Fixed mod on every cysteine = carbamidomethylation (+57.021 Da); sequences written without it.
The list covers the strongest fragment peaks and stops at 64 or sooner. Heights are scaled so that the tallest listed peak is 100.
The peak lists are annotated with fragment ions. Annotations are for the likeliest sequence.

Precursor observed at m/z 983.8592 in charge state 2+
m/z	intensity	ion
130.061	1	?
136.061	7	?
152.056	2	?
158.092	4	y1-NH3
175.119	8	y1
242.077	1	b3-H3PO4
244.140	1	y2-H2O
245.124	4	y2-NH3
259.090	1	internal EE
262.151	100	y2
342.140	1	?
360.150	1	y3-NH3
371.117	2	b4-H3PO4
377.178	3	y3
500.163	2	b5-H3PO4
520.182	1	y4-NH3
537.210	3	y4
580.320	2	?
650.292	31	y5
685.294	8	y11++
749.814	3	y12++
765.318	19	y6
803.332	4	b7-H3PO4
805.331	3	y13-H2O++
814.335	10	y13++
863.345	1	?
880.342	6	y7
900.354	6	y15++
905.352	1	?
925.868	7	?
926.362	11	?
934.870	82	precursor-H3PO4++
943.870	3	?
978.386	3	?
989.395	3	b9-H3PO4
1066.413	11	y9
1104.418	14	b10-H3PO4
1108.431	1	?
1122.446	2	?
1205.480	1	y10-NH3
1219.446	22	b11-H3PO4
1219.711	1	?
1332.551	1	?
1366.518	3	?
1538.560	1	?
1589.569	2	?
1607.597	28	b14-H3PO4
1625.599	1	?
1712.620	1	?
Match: S[Phospho]GDEEFRGEDDLCDSR
Confidence in the match: 99%
PTMs: phosphorylation on S1
Formula: C73H112N23O37PS
Error: -0.5 ppm
Matched intensity: 88%
Backbone bonds with an ion: 12 of 15
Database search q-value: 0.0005
Protein: A-kinase anchor protein 8 (Akap8, Q9DBR0)
Residues: 336-351
Order not shown by the fragments: G2-D3, F6-R7, G8-E9

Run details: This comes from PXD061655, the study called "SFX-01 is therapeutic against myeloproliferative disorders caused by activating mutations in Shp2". Sample from Mus musculus. Sample details: material: CD11b+ myeloid bone marrow cells; genotype: Ptpn11 D61G heterozygous; time: 2 h; medium: serum-free medium; extract: TiO2-enriched phosphopeptides. Digest: trypsin. Spectra were acquired on Q Exactive.